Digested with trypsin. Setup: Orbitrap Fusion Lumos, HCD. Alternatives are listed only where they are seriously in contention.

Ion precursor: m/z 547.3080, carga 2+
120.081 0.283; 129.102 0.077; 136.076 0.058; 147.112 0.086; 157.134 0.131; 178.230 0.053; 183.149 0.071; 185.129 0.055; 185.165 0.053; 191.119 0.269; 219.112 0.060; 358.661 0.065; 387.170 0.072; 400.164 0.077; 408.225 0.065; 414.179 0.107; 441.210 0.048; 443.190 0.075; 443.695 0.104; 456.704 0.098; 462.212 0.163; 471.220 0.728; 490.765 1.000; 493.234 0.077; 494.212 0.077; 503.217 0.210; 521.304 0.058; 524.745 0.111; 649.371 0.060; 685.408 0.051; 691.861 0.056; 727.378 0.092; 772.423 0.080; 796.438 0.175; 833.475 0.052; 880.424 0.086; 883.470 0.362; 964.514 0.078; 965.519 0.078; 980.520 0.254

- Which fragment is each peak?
  y1 at 147.112, y3 at 408.225, y4 at 521.304, y5 at 649.371, y6 at 796.438, y7 at 883.470, y8 at 980.520, y8^2+ at 490.765, y1-H2O at 129.102, a2 at 183.149, Imm-F at 120.081

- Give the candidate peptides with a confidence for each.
  IPSFQINFK
How sure: 99%
Alternative assignments: none

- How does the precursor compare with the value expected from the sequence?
  +4.3 ppm, based on a calculated m/z of 547.3057.